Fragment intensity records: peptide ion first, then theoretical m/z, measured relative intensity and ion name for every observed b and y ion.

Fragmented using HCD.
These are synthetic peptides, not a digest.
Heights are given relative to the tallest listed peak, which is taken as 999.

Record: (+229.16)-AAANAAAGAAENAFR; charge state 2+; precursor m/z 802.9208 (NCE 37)
mz:175.119 ab:999 (y1+)
mz:301.207 ab:899 (b1+)
mz:322.187 ab:80 (y2+)
mz:372.244 ab:769 (b2+)
mz:393.224 ab:100 (y3+)
mz:443.282 ab:569 (b3+)
mz:507.267 ab:480 (y4+)
mz:557.324 ab:649 (b4+)
mz:628.362 ab:529 (b5+)
mz:636.310 ab:50 (y5+)
mz:699.399 ab:480 (b6+)
mz:707.347 ab:100 (y6+)
mz:770.436 ab:370 (b7+)
mz:778.384 ab:90 (y7+)
mz:827.457 ab:190 (b8+)
mz:835.406 ab:270 (y8+)
mz:898.494 ab:200 (b9+)
mz:906.443 ab:310 (y9+)
mz:969.531 ab:130 (b10+)
mz:977.480 ab:360 (y10+)
mz:1048.517 ab:270 (y11+)
mz:1098.574 ab:130 (b11+)
mz:1162.560 ab:220 (y12+)
mz:1212.617 ab:50 (b12+)
mz:1233.597 ab:210 (y13+)
mz:1283.654 ab:40 (b13+)
mz:1304.634 ab:230 (y14+)

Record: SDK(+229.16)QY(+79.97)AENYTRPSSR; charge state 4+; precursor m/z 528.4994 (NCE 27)
mz:175.119 ab:70 (y1+)
mz:203.066 ab:100 (b2+)
mz:280.666 ab:100 (b3++)
mz:344.695 ab:130 (b4++)
mz:433.728 ab:40 (y7++)
mz:446.236 ab:50 (y4+)
mz:466.210 ab:300 (b5++)
mz:490.749 ab:110 (y8++)
mz:517.891 ab:280 (y12+++)
mz:555.270 ab:290 (y9++)
mz:560.324 ab:270 (b3+)
mz:590.789 ab:999 (y10++)
mz:636.977 ab:160 (y13+++)
mz:688.383 ab:60 (b4+)
mz:712.304 ab:689 (y11++)
mz:776.333 ab:60 (y12++)

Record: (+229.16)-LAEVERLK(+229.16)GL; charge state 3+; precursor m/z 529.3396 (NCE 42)
mz:132.102 ab:60 (y1+)
mz:189.123 ab:70 (y2+)
mz:343.254 ab:310 (b1+)
mz:408.287 ab:260 (y5++)
mz:414.291 ab:360 (b2+)
mz:464.277 ab:160 (b6++)
mz:472.808 ab:50 (y6++)
mz:520.819 ab:20 (b7++)
mz:522.342 ab:270 (y7++)
mz:543.334 ab:999 (b3+)
mz:546.381 ab:480 (y3+)
mz:586.864 ab:40 (y8++)
mz:622.382 ab:350 (y9++)
mz:642.402 ab:390 (b4+)
mz:659.465 ab:200 (y4+)
mz:771.445 ab:190 (b5+)
mz:1040.630 ab:30 (b7+)
mz:1043.677 ab:20 (y7+)
mz:1172.720 ab:10 (y8+)
mz:1243.757 ab:30 (y9+)

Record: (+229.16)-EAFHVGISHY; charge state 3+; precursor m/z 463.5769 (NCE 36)
mz:182.081 ab:50 (y1+)
mz:319.140 ab:180 (y2+)
mz:357.692 ab:340 (b4++)
mz:359.213 ab:120 (b1+)
mz:406.172 ab:110 (y3+)
mz:407.226 ab:70 (b5++)
mz:430.250 ab:470 (b2+)
mz:435.737 ab:240 (b6++)
mz:492.279 ab:20 (b7++)
mz:519.256 ab:10 (y4+)
mz:535.795 ab:30 (b8++)
mz:576.278 ab:120 (y5+)
mz:577.318 ab:999 (b3+)
mz:675.346 ab:60 (y6+)
mz:714.377 ab:170 (b4+)
mz:813.446 ab:20 (b5+)
mz:870.467 ab:30 (b6+)
mz:983.551 ab:10 (b7+)

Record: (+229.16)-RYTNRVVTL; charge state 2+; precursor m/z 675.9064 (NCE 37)
mz:132.102 ab:100 (y1+)
mz:233.150 ab:460 (y2+)
mz:382.716 ab:50 (b4++)
mz:386.271 ab:460 (b1+)
mz:460.767 ab:999 (b5++)
mz:510.301 ab:300 (b6++)
mz:559.835 ab:470 (b7++)
mz:610.359 ab:450 (b8++)
mz:650.382 ab:70 (b3+)
mz:701.430 ab:70 (y6+)
mz:764.425 ab:150 (b4+)
mz:802.478 ab:170 (y7+)
mz:965.541 ab:659 (y8+)

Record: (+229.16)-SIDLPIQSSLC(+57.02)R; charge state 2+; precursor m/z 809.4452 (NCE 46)
mz:175.119 ab:340 (y1+)
mz:317.202 ab:390 (b1+)
mz:335.150 ab:70 (y2+)
mz:430.286 ab:100 (b2+)
mz:448.234 ab:50 (y3+)
mz:535.266 ab:40 (y4+)
mz:545.313 ab:999 (b3+)
mz:622.298 ab:40 (y5+)
mz:658.397 ab:410 (b4+)
mz:750.356 ab:40 (y6+)
mz:755.450 ab:70 (b5+)
mz:863.440 ab:20 (y7+)
mz:868.534 ab:60 (b6+)
mz:960.493 ab:100 (y8+)
mz:1073.577 ab:190 (y9+)
mz:1188.604 ab:20 (y10+)

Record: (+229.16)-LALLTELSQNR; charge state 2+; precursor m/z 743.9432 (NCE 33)
mz:175.119 ab:370 (y1+)
mz:289.162 ab:70 (y2+)
mz:343.254 ab:999 (b1+)
mz:414.291 ab:829 (b2+)
mz:417.220 ab:60 (y3+)
mz:504.252 ab:140 (y4+)
mz:527.375 ab:779 (b3+)
mz:617.337 ab:500 (y5+)
mz:640.460 ab:559 (b4+)
mz:741.507 ab:260 (b5+)
mz:746.379 ab:150 (y6+)
mz:847.427 ab:569 (y7+)
mz:870.550 ab:539 (b6+)
mz:960.511 ab:519 (y8+)
mz:983.634 ab:290 (b7+)
mz:1070.666 ab:150 (b8+)
mz:1073.595 ab:400 (y9+)
mz:1144.632 ab:789 (y10+)
mz:1198.724 ab:50 (b9+)
mz:1312.767 ab:110 (b10+)